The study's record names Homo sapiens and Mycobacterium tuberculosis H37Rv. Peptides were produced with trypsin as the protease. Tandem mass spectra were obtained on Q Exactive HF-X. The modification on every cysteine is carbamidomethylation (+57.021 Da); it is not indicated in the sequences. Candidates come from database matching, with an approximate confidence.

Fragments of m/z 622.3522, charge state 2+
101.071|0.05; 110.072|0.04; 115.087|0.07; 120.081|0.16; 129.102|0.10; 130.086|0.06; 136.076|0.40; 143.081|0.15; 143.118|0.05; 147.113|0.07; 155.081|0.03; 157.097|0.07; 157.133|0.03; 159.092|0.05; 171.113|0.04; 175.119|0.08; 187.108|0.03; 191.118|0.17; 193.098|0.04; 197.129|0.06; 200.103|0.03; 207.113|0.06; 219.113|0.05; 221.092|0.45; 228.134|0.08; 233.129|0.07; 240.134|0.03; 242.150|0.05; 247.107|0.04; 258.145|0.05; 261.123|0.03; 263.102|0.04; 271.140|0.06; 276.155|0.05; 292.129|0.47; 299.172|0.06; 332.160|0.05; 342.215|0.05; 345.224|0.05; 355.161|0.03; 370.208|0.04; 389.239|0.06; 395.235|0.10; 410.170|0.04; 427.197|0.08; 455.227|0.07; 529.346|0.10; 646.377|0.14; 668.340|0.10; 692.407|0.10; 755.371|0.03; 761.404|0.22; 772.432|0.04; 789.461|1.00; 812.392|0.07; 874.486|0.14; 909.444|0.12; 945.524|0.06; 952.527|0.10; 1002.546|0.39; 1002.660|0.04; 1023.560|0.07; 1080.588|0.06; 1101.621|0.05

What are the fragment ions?
147.113 is y1 +K, 276.155 is y2 +E, 389.239 is y3 +L, 646.377 is y6 +GSL, 761.404 is y7 +D, 874.486 is y8 +L, 945.524 is y9 +A, 1002.546 is y10 +G, 1101.621 is y11 +V, 143.081 is b2 +AA, 242.150 is b3 +V, 299.172 is b4 +G, 370.208 is b5 +A, 129.102 is y1-H2O, 130.086 is y1-NH3, 258.145 is y2-H2O, 115.087 is a2, 342.215 is a5, 228.134 is AVG internal

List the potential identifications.
- AAVGALDGSLLEK (90%)
Further peaks fit a co-eluting peptide: YGAYPYAIAVR/2 at m/z 622.32, with 175.119 is y1, 221.092 is b2, 292.129 is b3, 345.224 is y3, 529.346 is y5, 692.407 is y6, 789.461 is y7, 952.527 is y8, 1023.560 is y9, 1080.588 is y10